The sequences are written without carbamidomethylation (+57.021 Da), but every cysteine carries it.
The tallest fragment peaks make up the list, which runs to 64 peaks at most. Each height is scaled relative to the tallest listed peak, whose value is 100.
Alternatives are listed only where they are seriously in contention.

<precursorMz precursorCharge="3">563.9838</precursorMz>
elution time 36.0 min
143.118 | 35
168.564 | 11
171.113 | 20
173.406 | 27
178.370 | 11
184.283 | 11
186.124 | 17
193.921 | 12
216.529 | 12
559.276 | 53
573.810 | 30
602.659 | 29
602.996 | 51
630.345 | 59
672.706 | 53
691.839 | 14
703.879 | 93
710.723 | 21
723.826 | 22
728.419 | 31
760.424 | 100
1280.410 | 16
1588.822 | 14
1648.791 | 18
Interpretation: AVLFLDVVRPM(+15.99)SGAAK
Confidence: probable
Modifications: oxidation on M11
Monoisotopic mass: 1688.9284 Da
Matched intensity: 48%
Bond coverage: 4 of 15
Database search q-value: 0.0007
From protein: Aspartyl/asparaginyl beta-hydroxylase (FEAC_21390, A0A0D8FS92)
Position in protein: 220-235
Protein's organism: Ferrimicrobium acidiphilum
Neutral mass: 1688.930 Da
Assigned peaks: 573.810 = y11^2 | 630.345 = y12^2 | 703.879 = y13^2 | 760.424 = y14^2 | 171.113 = b2 | 728.419 = y14-CH4SO^2 | 143.118 = a2

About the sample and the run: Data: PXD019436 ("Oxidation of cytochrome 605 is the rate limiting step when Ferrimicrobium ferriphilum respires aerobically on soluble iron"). Organism(s): Ferrimicrobium acidiphilum DSM 19497. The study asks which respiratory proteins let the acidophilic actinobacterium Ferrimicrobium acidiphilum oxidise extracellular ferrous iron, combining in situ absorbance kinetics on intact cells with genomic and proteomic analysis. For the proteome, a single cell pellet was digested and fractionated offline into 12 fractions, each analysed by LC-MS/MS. Proteins were subjected to digestion with trypsin. Tandem mass spectra were obtained on Orbitrap Fusion by means of HCD fragmentation.